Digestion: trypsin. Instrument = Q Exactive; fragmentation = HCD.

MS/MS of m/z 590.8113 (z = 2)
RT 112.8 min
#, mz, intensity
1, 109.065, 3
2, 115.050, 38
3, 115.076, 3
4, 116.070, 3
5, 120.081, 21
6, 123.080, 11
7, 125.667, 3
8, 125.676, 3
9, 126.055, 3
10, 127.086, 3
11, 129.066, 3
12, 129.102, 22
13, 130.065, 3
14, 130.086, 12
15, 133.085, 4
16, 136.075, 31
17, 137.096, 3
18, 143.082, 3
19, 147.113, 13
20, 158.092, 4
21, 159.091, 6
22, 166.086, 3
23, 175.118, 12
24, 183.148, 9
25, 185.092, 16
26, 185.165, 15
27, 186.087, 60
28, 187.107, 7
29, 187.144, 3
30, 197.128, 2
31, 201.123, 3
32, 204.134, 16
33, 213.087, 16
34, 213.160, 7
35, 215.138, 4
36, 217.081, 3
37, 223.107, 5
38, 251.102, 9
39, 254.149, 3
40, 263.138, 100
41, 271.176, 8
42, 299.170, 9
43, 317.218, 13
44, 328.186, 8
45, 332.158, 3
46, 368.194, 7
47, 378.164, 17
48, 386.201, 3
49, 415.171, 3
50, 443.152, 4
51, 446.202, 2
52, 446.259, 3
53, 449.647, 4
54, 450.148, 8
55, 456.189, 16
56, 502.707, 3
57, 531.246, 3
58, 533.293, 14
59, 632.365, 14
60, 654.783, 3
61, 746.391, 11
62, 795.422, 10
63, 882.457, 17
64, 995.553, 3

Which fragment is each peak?
y1 (147.113), y2 (204.134), y3 (317.218), y4 (446.259), y5 (533.293), y6 (632.365), y7 (795.422), y8 (882.457), b1 (115.050), b2 (186.087), b3 (299.170), b4 (386.201), y1-H2O (129.102), y1-NH3 (130.086), y2-NH3 (187.107), b4-H2O (368.194), a2 (158.092), a3 (271.176), LS internal (201.123), SE internal (217.081), SY-CO internal (223.107), SY internal (251.102), YV internal (263.138), Y immonium (136.075)

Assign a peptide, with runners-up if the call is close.
[Carbamyl]-AALSYVSEIGK [85%]; alternatively something else [15%]

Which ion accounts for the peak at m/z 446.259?
What appears at m/z 446.259 is y4, namely the last 4 residues (EIGK), charge 1+.

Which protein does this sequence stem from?
BPI fold-containing family B member 2 (BPIFB2, Q8N4F0, Homo sapiens), residues 32 to 42.

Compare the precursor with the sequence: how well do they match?
-4.7 ppm, based on a calculated m/z of 590.8141.